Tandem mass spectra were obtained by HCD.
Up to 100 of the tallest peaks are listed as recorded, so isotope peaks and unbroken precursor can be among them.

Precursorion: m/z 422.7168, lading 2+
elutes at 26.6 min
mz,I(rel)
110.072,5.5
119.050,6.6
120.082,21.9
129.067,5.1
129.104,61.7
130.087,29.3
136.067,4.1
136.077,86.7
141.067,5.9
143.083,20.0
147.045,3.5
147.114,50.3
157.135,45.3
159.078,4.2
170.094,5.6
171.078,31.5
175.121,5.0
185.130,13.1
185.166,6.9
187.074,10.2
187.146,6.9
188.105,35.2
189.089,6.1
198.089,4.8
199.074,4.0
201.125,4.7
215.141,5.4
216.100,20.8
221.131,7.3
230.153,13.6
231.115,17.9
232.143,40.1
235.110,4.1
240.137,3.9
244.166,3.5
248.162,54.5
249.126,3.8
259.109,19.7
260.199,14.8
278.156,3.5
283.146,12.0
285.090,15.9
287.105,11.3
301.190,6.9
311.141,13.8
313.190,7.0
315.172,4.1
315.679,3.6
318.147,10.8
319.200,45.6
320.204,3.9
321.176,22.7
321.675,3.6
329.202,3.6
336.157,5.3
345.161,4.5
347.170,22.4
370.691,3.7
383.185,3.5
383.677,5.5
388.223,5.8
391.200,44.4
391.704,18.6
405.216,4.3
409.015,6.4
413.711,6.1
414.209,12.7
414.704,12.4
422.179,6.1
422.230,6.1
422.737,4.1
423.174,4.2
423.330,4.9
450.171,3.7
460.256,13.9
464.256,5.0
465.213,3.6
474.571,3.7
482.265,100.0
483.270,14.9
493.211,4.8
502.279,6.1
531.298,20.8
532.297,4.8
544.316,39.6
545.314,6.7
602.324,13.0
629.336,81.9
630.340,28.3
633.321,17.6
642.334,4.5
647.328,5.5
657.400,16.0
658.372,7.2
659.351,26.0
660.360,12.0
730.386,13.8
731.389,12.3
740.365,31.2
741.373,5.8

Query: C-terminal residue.
K = lysine.

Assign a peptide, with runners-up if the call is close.
NTFYATK (near certain)

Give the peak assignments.
  482.27 y4
  136.08 imm. Y
  629.34 y5
  129.10 y1-H2O
  248.16 y2
  147.11 y1
  319.20 y3
  188.11 a2
  130.09 y1-NH3
  630.34 y5 isotope
  120.08 imm. F
  216.10 b2
  231.12 int. TF-H2O
  483.27 y4 isotope
  311.14 int. FY
  730.39 y6
  230.15 y2-H2O
  414.21 prec-NH3^2
  731.39 y6 isotope
  283.15 int. FY-CO
  318.15 int. YAT-H2O
  221.13 int. TF-CO
  301.19 y3-H2O
  413.71 prec-H2O^2
  336.16 int. YAT
  464.26 y4-H2O
  198.09 b2-H2O
  345.16 b3-H2O
  235.11 int. YA
  315.17 y5^2
  199.07 b2-NH3
  320.20 y3 isotope
  249.13 int. TF

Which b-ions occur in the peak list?
b2.

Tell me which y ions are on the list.
y1, y2, y3, y4, y5 and y6.

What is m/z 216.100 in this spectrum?
You are looking at b2 at m/z 216.100, which corresponds to the first 2 residues (NT), charge 1+.